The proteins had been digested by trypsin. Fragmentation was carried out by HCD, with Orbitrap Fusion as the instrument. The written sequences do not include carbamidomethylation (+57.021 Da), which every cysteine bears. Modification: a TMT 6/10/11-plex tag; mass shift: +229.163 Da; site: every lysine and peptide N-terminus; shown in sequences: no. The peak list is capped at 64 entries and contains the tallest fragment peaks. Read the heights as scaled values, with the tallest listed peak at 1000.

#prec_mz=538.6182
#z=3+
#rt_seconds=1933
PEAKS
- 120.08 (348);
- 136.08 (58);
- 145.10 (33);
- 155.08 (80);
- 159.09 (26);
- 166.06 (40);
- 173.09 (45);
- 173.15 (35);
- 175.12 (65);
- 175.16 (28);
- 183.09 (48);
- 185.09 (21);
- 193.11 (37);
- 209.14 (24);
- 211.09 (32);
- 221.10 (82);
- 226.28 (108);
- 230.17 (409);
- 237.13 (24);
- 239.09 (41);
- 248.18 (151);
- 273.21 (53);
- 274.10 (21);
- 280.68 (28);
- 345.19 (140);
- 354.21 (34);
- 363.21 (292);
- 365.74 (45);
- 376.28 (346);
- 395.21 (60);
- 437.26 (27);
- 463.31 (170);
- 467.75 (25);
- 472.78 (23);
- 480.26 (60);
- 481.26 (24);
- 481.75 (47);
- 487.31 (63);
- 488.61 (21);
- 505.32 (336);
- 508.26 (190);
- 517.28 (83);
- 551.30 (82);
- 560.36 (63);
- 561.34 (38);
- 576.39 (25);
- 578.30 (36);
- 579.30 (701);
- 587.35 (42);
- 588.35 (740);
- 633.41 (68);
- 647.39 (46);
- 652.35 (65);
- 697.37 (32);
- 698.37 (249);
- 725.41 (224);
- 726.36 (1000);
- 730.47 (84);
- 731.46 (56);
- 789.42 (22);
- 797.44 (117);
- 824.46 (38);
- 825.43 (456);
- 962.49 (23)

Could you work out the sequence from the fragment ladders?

Given a precursor m/z of 538.6182 and a charge of 3+, the neutral mass equals 1612.833 Da.

y fragments, read from the C-terminus, starting with one water and one proton (19.018):
y1 376.28: +357.26 = K(+229.16)
y2 505.32: +129.04 = E
y3 652.35: +147.03 = M(+15.99)
From: last y ion; to: whole peptide (MH+); difference: 961.49 = a gap, left open

b ions read from the N-terminal end; the starting point is a proton (1.007):
b1 345.19: +344.18 = D with the terminal +229.16
b2 508.26: +163.07 = Y
b3 579.30: +71.04 = A
b4 726.36: +147.06 = F
b5 825.43: +99.07 = V
b6 962.49: +137.06 = H
Delta (MH+ - H2O - last b): 633.34 = a gap, left open

The sequence assigned to this spectrum is DYAFVHM(ox)EK, and its computed mass is 1612.833 Da.

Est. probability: 0.99
Annotation:
376.28: y1
505.32: y2
652.35: y3
395.21: y4++
345.19: b1
508.26: b2
579.30: b3
726.36: b4
825.43: b5
962.49: b6
481.75: b6++
487.31: y2-H2O
588.35: y3-CH4SO
725.41: y4-CH4SO
363.21: y4-CH4SO++
480.26: a2
551.30: a3
698.37: a4
797.44: a5
517.28: p-CH4SO+++
209.14: internal-VH-CO
237.13: internal-VH
120.08: immonium F
136.08: immonium Y
230.17: tag ion